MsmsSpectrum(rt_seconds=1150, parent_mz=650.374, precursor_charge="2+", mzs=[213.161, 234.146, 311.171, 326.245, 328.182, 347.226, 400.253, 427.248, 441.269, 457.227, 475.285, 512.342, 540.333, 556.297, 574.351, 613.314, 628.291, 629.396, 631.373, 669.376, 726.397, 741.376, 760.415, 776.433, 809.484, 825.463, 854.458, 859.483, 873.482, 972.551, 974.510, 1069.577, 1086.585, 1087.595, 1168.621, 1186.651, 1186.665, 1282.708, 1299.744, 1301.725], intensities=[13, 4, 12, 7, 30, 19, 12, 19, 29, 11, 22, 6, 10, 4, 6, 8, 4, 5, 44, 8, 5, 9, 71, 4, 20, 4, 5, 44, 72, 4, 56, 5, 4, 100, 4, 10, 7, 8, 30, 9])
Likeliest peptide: IVIDVEGVQLSK
Reliability: fairly high, 90%
Lower-ranked matches: -
Formula: C58H102N14O19; Bond coverage: 10 of 11; Source protein: Non-specific serine/threonine protein kinase (Amuc_1769, B2UMN1); Location: 591-602; Organism: Akkermansia muciniphila; Measured neutral mass: 1298.733 Da; Residues whose order the peaks leave open: S11-K12
Annotation: y2 (234.146), y3 (347.226), y4 (475.285), y5 (574.351), y6 (631.373), y7 (760.415), y8 (859.483), y9 (974.510), y10 (1087.595), y11 (1186.665), b2 (213.161), b3 (326.245), b4 (441.269), b5 (540.333), b6 (669.376), b7 (726.397), b8 (825.463), y10-18 (1069.577), a5 (512.342), p (1299.744), int VID (328.182), int IDVE (457.227)
Probable second peptide in the scan: LTNVPM(ox)LEVLR, charge 2, m/z 650.86; its peaks: y5 (629.396), y6 (776.433), y7 (873.482), y8 (972.551), y9 (1086.585)

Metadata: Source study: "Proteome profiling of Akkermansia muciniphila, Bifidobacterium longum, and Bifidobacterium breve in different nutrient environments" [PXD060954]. The analysed material came from Akkermansia muciniphila ATCC BAA-835. Experimental condition: strain: ATCC BAA-835; treatment: monoculture; medium: BHI base medium; material: cell pellet; time: 24 h. The proteins were cleaved with trypsin. Spectra were acquired on timsTOF Pro.